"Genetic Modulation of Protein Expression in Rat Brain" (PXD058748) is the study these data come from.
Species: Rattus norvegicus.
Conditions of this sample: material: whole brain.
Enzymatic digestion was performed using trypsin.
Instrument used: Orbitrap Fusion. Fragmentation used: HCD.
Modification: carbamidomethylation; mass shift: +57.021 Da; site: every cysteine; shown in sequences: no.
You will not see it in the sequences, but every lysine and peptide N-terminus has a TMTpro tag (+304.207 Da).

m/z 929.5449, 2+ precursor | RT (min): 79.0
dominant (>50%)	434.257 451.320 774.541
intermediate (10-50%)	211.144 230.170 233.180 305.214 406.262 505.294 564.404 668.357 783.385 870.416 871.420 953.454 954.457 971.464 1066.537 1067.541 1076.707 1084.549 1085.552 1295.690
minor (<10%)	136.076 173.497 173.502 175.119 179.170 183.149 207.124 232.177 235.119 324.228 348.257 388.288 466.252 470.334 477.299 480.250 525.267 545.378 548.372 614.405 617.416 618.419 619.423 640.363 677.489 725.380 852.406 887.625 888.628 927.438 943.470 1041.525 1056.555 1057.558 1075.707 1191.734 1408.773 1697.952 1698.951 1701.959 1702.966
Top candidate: EAYDSTLPLIK
Est. probability: 0.99
Modified residues: only the fixed ones; Molecular formula: C73[13C]14H142N14[15N]4O25; Calculated mass: 1857.0745 Da; Error: +0.4 ppm; Observed mass: 1857.075 Da
Fragment annotation: 136.076 (immonium Y), 183.149 (LP-CO internal), 211.144 (LP internal), 305.214 (cleaved tag), 324.228 (LPL internal), 406.262 (a1), 434.257 (b1), 451.320 (y1), 477.299 (a2), 505.294 (b2), 564.404 (y2), 640.363 (a3), 668.357 (b3), 677.489 (y3), 774.541 (y4), 783.385 (b4), 852.406 (b5-H2O), 870.416 (b5), 871.420 (b5 isotope), 887.625 (y5), 943.470 (a6), 953.454 (b6-H2O), 954.457 (b6-H2O isotope), 971.464 (b6), 1056.555 (a7), 1066.537 (b7-H2O), 1075.707 (y7), 1084.549 (b7), 1085.552 (b7 isotope)